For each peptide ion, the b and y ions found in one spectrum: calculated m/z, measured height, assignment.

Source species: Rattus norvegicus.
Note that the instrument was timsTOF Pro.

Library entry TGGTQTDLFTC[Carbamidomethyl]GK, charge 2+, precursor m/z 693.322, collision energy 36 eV
[
317.146 / 383 b4;
364.165 / 344 y3;
445.204 / 539 b5;
465.213 / 383 y4;
546.252 / 435 b6;
612.281 / 999 y5;
661.279 / 422 b7;
725.365 / 493 y6;
774.363 / 344 b8;
840.392 / 415 y7;
921.431 / 415 b9;
941.440 / 376 y8;
1069.498 / 318 y9;
1170.546 / 136 y10;
1227.567 / 136 y11;
1284.589 / 383 y12
]

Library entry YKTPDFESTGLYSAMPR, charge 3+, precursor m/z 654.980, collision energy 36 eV
[
272.172 / 259 y2;
292.166 / 251 b2;
393.213 / 295 b3;
403.212 / 198 y3;
474.249 / 320 y4;
561.281 / 999 y5;
724.345 / 679 y6;
752.361 / 239 b6;
837.429 / 166 y7;
881.404 / 170 b7;
894.450 / 404 y8;
968.436 / 271 b8;
995.498 / 36 y9;
1082.530 / 190 y10;
1126.505 / 218 b10;
1211.573 / 271 y11;
1239.589 / 97 b11
]

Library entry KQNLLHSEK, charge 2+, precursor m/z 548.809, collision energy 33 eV
[
276.155 / 714 y2;
363.187 / 638 y3;
484.288 / 352 b4;
500.246 / 609 y4;
597.372 / 447 b5;
613.330 / 599 y5;
726.414 / 619 y6;
734.431 / 533 b6;
821.463 / 86 b7;
840.457 / 999 y7;
950.505 / 599 b8;
968.516 / 628 y8
]

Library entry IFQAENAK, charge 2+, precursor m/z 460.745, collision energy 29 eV
[
261.160 / 520 b2;
332.193 / 451 y3;
389.218 / 527 b3;
460.255 / 603 b4;
461.235 / 160 y4;
532.273 / 784 y5;
589.298 / 416 b5;
660.331 / 999 y6;
703.341 / 153 b6;
807.400 / 458 y7
]